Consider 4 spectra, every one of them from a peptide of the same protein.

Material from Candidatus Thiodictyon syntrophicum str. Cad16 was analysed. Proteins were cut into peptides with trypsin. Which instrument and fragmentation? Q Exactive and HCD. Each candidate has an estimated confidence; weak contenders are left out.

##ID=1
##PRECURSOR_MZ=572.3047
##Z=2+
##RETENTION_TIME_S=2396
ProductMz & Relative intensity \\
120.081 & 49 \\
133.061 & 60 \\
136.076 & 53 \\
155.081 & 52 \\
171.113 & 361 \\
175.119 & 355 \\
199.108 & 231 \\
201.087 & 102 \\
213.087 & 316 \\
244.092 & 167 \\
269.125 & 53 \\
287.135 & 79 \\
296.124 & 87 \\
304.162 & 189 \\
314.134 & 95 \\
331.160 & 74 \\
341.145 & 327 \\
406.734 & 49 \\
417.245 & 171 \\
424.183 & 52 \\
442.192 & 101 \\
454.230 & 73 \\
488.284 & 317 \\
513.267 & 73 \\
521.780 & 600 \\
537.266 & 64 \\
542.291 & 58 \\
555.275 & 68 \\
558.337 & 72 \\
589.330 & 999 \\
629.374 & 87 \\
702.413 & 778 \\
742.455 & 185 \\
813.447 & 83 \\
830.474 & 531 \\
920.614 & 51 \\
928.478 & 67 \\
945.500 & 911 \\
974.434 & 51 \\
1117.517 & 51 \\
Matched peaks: 171.113: a2, 175.119: y1, 199.108: b2, 213.087: PD internal, 244.092: DQ internal, 287.135: y2-NH3, 296.124: b3-H2O, 304.162: y2, 314.134: b3, 341.145: PDQ internal, 406.734: y7-H2O^2, 417.245: y3, 424.183: b4-H2O, 442.192: b4, 454.230: PDQL internal, 488.284: y4, 513.267: y9-NH3^2, 521.780: y9^2, 537.266: b5-H2O, 555.275: b5, 589.330: y5, 702.413: y6, 813.447: y7-NH3, 830.474: y7, 928.478: y8-NH3, 945.500: y8
Peptide call: TPDQLTAIER 99%

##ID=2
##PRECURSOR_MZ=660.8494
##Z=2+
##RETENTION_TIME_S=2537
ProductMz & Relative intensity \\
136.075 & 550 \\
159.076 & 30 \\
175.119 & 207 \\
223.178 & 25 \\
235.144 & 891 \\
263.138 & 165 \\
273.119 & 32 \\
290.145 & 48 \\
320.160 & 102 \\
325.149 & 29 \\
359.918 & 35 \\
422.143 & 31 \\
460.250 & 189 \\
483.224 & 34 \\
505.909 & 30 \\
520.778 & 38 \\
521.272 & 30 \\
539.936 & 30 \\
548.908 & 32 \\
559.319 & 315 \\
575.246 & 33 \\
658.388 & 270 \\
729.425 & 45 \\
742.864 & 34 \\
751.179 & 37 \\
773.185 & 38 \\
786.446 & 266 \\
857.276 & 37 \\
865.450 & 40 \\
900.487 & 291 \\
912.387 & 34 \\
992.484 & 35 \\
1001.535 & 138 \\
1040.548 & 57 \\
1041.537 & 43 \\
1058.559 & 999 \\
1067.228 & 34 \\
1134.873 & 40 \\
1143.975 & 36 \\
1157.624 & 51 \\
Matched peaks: 136.075: Y immonium, 159.076: GT internal, 175.119: y1, 235.144: a2, 263.138: b2, 273.119: y2-NH3, 290.145: y2, 320.160: b3, 460.250: y4, 520.778: y11-H2O^2, 521.272: y11-NH3^2, 559.319: y5, 575.246: b6-NH3, 658.388: y6, 729.425: y7, 786.446: y8, 900.487: y9, 1001.535: y10, 1040.548: y11-H2O, 1041.537: y11-NH3, 1058.559: y11, 1157.624: y12
Peptide call: YVGTNGAVVGIDR 99%

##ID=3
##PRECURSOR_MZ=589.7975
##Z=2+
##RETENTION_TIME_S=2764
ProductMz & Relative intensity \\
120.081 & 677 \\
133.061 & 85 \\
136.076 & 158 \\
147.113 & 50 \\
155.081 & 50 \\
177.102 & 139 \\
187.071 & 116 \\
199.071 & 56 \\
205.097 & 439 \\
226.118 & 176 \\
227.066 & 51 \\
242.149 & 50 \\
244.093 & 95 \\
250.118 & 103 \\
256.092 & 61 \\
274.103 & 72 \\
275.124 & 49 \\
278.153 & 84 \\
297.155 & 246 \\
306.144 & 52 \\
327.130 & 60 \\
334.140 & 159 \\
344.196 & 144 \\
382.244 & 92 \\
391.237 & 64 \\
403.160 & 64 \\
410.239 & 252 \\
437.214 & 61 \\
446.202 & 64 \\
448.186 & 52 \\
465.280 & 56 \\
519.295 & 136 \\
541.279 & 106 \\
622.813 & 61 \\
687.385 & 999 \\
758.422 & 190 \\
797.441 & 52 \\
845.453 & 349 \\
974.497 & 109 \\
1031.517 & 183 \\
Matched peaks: 120.081: F immonium, 147.113: y1, 177.102: a2, 187.071: GE internal, 205.097: b2, 226.118: PAG internal, 242.149: GAL internal, 256.092: GES-H2O internal, 274.103: GES internal, 278.153: y2, 297.155: APAG internal, 306.144: a3, 334.140: b3, 344.196: y7^2, 391.237: y3, 403.160: b4-H2O, 410.239: PAGAL internal, 519.295: y5, 541.279: PAGALM internal, 687.385: y7, 758.422: y8, 845.453: y9, 974.497: y10, 1031.517: y11
Peptide call: FGESAPAGALMK 99%

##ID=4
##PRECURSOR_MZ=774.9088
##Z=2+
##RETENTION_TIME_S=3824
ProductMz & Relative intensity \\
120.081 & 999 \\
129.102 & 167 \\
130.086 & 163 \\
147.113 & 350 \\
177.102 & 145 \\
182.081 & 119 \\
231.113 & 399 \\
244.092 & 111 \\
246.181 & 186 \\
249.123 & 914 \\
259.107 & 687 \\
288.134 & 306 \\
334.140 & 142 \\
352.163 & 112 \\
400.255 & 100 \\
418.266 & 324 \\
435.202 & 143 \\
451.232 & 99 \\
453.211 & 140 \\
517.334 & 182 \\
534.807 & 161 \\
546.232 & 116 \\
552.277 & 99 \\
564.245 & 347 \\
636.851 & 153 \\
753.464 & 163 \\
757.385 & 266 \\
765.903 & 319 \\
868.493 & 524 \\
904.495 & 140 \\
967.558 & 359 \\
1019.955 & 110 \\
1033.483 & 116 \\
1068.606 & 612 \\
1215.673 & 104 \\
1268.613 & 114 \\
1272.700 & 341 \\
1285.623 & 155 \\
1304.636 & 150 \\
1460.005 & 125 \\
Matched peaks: 120.081: F immonium, 129.102: y1-H2O, 130.086: y1-NH3, 147.113: y1, 246.181: y2, 249.123: a2, 259.107: b2-H2O, 334.140: b3, 352.163: FGF internal, 400.255: y4-H2O, 418.266: y4, 451.232: VDHV internal, 453.211: FGFT internal, 517.334: y5, 534.807: y10^2, 564.245: b5-H2O, 636.851: y12^2, 753.464: y7, 765.903: parent-H2O^2, 868.493: y8, 967.558: y9, 1068.606: y10, 1215.673: y11, 1272.700: y12, 1285.623: b12-H2O
Peptide call: EFGFTVDHVVATVK 99%

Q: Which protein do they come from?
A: Transketolase (THSYN_04815, A0A2K8U430).

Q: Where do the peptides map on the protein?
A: TPDQLTAIER (536-545), YVGTNGAVVGIDR (627-639), FGESAPAGALMK (640-651), EFGFTVDHVVATVK (652-665).

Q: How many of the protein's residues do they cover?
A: They cover 49 of 668 residues (7%).